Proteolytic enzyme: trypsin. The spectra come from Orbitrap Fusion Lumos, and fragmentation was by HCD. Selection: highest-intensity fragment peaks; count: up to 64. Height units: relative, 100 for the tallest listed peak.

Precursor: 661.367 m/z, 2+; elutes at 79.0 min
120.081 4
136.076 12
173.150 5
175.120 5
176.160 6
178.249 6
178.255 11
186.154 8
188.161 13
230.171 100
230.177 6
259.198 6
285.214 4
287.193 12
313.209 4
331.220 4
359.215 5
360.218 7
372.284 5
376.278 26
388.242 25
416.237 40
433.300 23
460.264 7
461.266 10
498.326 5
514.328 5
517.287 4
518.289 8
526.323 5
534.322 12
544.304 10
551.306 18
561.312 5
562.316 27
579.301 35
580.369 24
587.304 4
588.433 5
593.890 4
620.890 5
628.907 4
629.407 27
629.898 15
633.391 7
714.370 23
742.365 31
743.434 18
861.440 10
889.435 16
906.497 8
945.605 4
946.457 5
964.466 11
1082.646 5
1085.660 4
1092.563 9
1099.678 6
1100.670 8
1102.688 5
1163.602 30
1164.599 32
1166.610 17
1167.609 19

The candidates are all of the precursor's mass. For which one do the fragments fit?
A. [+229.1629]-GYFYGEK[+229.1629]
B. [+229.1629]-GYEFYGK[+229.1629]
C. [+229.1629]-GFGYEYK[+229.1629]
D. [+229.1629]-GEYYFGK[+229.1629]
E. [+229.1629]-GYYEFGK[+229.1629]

D fits best. Compare the matched b and y ions: 3 for A, 7 for B, 3 for C, 11 for D and 7 for E.

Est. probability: 99%
Peak annotations: imm. F (120.081), imm. Y (136.076), whole tag (230.171), a1+ (259.198), b1+ (287.193), y1+ (376.278), a2+ (388.242), b2+ (416.237), y2+ (433.300), a3+ (551.306), b3+ (579.301), y3+ (580.369), a4+ (714.370), b4+ (742.365), y4+ (743.434), a5+ (861.440), b5+ (889.435), y5+ (906.497), b6+ (946.457)